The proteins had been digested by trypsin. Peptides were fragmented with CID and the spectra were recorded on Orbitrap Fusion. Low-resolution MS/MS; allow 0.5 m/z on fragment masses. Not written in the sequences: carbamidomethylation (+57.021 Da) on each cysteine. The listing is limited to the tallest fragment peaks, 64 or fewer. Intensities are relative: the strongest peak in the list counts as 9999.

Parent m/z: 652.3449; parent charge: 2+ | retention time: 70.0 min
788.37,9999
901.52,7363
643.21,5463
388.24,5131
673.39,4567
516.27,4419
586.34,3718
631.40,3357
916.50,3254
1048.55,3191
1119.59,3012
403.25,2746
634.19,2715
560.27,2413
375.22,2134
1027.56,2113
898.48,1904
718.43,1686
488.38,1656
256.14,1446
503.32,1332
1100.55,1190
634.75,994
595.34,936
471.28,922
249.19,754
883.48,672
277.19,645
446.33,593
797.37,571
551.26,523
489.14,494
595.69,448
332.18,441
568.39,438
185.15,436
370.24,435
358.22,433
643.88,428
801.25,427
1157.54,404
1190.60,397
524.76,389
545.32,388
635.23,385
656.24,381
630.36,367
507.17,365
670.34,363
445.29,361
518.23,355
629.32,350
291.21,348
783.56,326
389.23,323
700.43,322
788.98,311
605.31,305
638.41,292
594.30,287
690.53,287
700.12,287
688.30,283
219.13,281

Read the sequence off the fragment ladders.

The uncharged mass of the precursor at m/z 652.3449 (2+) is 1302.675 Da.

y ladder, read from the C-terminal end, beginning with water plus a proton (19.018):
y 291.21: +272.19 = a gap that this step does not resolve
y 388.24: +97.03 = P
y 586.34: +198.10 = a gap that fits P + T, or V + V (order open)
y 673.39: +87.05 = S
y 788.37: +114.98 = D
y 901.52: +113.15 = L/I
y 1048.55: +147.03 = F
y 1119.59: +71.04 = A
y 1190.60: +71.01 = A
Step from the final y ion to the whole peptide (MH+): 113.08 = L/I

b ladder (N-terminus first), start = proton (1.007):
b2 185.15: +184.14 = a gap that fits A + L/I, or P + S (order open)
b3 256.14: +70.99 = A
b4 403.25: +147.11 = F
b5 516.27: +113.02 = L/I
b6 631.40: +115.13 = D
b7 718.43: +87.03 = S
b9 916.50: +198.07 = a gap that fits P + T, or V + V (order open)
b11 1100.55: +184.05 = a gap that fits A + L/I, or P + S (order open)
b12 1157.54: +56.99 = G
Last b ion to whole peptide (MH+, less water): 128.13 = K/Q

The complement of y 291.21 lies 87.07 from b 1100.55: S

Sequence with mass gaps: LAAFLDS[198.07]PSG(K/Q). Read L as L or I.

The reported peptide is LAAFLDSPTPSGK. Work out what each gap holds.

The gap of 198.07 is PT, calculated 198.100.
Calculated mass 1302.682 Da; observed 1302.675 Da.

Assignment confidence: 0.99
Ion assignments: 291.21 (y3) | 388.24 (y4) | 586.34 (y6) | 673.39 (y7) | 788.37 (y8) | 901.52 (y9) | 1048.55 (y10) | 524.76 (y10(2+)) | 1119.59 (y11) | 560.27 (y11(2+)) | 1190.60 (y12) | 185.15 (b2) | 256.14 (b3) | 403.25 (b4) | 516.27 (b5) | 631.40 (b6) | 718.43 (b7) | 916.50 (b9) | 1100.55 (b11) | 1157.54 (b12) | 370.24 (y4-18) | 471.28 (y5-18) | 568.39 (y6-18) | 883.48 (y9-18) | 700.43 (b7-18) | 797.37 (b8-18) | 898.48 (b9-18) | 375.22 (a4) | 488.38 (a5) | 643.21 (prec-18(2+)) | 389.23 (y4 M+1)